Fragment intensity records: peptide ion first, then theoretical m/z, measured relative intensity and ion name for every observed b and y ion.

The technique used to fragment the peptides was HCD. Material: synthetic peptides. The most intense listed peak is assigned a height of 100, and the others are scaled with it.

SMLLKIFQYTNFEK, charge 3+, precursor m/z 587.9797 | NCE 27
(147.113, 3) (y1)
(219.080, 24) (b2)
(276.155, 1) (y2)
(332.164, 7) (b3)
(401.193, 2) (y6++)
(423.224, 2) (y3)
(445.248, 1) (b4)
(537.267, 5) (y4)
(638.314, 11) (y5)
(659.346, 24) (y10++)
(686.427, 3) (b6)
(715.888, 37) (y11++)
(772.430, 100) (y12++)
(801.378, 20) (y6)
(833.495, 2) (b7)
(837.950, 4) (y13++)
(929.436, 7) (y7)
(961.554, 3) (b8)
(1076.505, 14) (y8)
(1189.589, 10) (y9)
(1317.684, 2) (y10)

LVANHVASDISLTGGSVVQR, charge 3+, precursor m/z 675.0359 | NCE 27
(175.119, 5) (y1)
(213.160, 5) (b2)
(303.178, 6) (y2)
(454.235, 10) (b9++)
(458.764, 3) (y9++)
(501.314, 9) (y4)
(510.777, 6) (b10++)
(535.299, 2) (b5)
(554.293, 17) (b11++)
(588.346, 13) (y5)
(610.835, 3) (b12++)
(634.367, 6) (b6)
(645.368, 34) (y6)
(661.359, 18) (b13++)
(689.870, 1) (b14++)
(702.389, 100) (y7)
(705.404, 5) (b7)
(718.381, 2) (b15++)
(792.436, 3) (b8)
(803.437, 77) (y8)
(813.434, 1) (y16++)
(905.974, 1) (y18++)
(907.463, 21) (b9)
(916.521, 9) (y9)
(1003.553, 10) (y10)
(1020.547, 15) (b10)
(1107.579, 19) (b11)
(1220.663, 5) (b12)

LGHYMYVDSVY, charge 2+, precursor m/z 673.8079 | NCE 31
(171.113, 3) (b2)
(182.081, 100) (y1)
(281.150, 23) (y2)
(308.172, 20) (b3)
(383.173, 5) (b6++)
(432.707, 11) (b7++)
(471.235, 30) (b4)
(490.221, 27) (b8++)
(533.737, 15) (b9++)
(602.276, 37) (b5)
(765.339, 84) (b6)
(864.407, 50) (b7)
(979.434, 31) (b8)
(1066.466, 64) (b9)
(1165.535, 6) (b10)

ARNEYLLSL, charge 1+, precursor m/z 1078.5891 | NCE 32
(219.134, 9) (y2)
(228.146, 30) (b2)
(342.188, 17) (b3)
(471.231, 100) (b4)
(634.294, 26) (b5)
(747.378, 39) (b6)
(860.462, 52) (b7)
(947.495, 52) (b8)
(1007.552, 9) (y8)